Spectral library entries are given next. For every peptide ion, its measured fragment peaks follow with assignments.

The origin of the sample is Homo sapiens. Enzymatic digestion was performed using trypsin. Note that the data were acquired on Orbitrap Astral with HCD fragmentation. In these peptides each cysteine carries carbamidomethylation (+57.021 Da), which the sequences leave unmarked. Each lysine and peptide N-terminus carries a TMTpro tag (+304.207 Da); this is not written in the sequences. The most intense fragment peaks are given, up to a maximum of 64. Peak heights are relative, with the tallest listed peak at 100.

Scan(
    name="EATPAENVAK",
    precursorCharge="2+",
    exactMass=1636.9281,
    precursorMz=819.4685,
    mz=np.array([1483.821,1479.806,1477.810,1476.817,1438.833,1436.836,1432.724,1372.733,1260.614,1185.605,1179.606,1144.535,1116.577,1099.606,1066.591,1065.564,1032.600,1017.515,985.494,953.484,935.542,857.897,847.478,813.387,811.455,810.954,802.434,797.904,793.915,789.409,784.922,783.365,774.426,766.297,716.397,711.398,645.354,606.340,600.803,588.333,570.319,562.320,547.163,522.354,505.294,451.320,437.729,434.259,419.258,378.717,361.222,340.196,323.226,305.217,232.180,230.170,230.146,204.086,186.075,183.149,175.119,168.064,145.049,138.055]),
    intensity=np.array([34,26,21,15,12,17,13,19,13,21,13,12,12,16,19,13,100,46,12,14,14,21,17,21,20,17,36,18,11,36,13,13,23,17,19,12,16,74,49,30,15,19,11,40,93,76,15,60,52,12,22,14,18,15,11,57,18,41,24,14,13,50,41,49]),
    assignment=["","","","","","","","","","","","","b8","","","","y7","b7","","","y6","","y5-17","","p-17^2 isotope","p-17^2","","","","","","","b5","","","","","b3","","b3-18","","","","y2","b2","y1","","b1","","","","","","","","","","","","","","","",""]
)
Confidence: 99%